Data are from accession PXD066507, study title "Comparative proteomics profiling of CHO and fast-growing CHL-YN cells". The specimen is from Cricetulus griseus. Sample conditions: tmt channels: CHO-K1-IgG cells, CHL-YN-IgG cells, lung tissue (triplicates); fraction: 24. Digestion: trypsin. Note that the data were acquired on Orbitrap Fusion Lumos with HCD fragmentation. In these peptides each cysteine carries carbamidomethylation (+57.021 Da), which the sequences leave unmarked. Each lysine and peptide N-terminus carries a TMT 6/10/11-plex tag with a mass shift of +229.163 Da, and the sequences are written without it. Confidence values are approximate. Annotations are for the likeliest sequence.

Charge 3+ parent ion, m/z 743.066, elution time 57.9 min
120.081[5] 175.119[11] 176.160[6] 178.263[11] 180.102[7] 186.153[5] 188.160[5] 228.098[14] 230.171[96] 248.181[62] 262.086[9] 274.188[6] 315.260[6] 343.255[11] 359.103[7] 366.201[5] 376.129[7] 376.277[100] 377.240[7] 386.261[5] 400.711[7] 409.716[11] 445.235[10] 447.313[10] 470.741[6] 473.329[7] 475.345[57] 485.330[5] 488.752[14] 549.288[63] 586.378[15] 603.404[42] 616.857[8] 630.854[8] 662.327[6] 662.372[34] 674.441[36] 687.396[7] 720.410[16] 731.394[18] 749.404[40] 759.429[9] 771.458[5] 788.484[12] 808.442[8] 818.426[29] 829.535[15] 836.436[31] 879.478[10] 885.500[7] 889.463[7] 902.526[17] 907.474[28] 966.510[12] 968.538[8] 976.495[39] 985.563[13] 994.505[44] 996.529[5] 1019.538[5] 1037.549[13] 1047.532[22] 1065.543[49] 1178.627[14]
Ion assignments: 376.277 -> y1 | 475.345 -> y2 | 603.404 -> y3 | 674.441 -> y4 | 788.484 -> y5 | 902.526 -> y6 | 377.240 -> b1 | 549.288 -> b3 | 662.372 -> b4 | 749.404 -> b5 | 836.436 -> b6 | 907.474 -> b7 | 994.505 -> b8 | 1065.543 -> b9 | 1178.627 -> b10 | 586.378 -> y3-NH3 | 771.458 -> y5-NH3 | 885.500 -> y6-NH3 | 985.563 -> y7-CH4SO | 731.394 -> b5-H2O | 818.426 -> b6-H2O | 889.463 -> b7-H2O | 976.495 -> b8-H2O | 1047.532 -> b9-H2O | 808.442 -> a6 | 879.478 -> a7 | 966.510 -> a8 | 1037.549 -> a9 | 262.086 -> internal-M[+15.9949]N | 376.129 -> internal-M[+15.9949]NN | 120.081 -> F immonium | 230.171 -> intact tag
Peptide candidates:
#1 FGDLSSASAIM[+15.9949]NNAQVK, 0.99
Backbone bonds with an ion: 15 of 16
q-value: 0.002